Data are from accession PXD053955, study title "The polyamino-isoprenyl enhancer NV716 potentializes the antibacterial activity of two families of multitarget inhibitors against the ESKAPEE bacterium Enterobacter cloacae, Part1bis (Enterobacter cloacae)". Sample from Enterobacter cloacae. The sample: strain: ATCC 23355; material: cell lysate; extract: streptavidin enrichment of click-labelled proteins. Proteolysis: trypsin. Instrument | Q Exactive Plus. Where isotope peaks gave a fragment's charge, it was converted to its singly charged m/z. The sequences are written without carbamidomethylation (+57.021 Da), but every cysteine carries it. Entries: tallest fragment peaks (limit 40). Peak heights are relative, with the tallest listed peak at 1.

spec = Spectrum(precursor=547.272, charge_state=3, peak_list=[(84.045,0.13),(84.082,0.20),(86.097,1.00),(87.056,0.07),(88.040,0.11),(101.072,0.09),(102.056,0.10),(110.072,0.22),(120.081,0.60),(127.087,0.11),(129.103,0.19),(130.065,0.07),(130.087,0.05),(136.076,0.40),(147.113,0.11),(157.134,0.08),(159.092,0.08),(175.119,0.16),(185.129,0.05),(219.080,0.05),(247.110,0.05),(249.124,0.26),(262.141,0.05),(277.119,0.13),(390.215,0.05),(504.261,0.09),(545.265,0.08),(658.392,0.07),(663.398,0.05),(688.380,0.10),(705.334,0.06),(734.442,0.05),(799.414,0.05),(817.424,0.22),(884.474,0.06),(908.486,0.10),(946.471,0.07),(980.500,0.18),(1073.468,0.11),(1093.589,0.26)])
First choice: NWVM[Oxidation]IPHVTHFDK
Confidence in the match: fairly confident
Modifications: oxidation on M4 | Elemental formula: C76H110N20O19S | Calculated mass: 1638.7977 Da | Matched intensity: 53% | Backbone bonds with an ion: 4 of 12 | Order not shown by the fragments: N1-M4, P6-F11
What each peak is:
imm K-NH3: 84.08
imm L/I: 86.10
a1: 87.06
imm D: 88.04
imm H: 110.07
imm F: 120.08
y1-H2O: 129.10
y1-NH3: 130.09
y1: 147.11
imm W: 159.09
VM[Oxidation] internal: 247.11
y2: 262.14
y8: 980.50
y9: 1093.59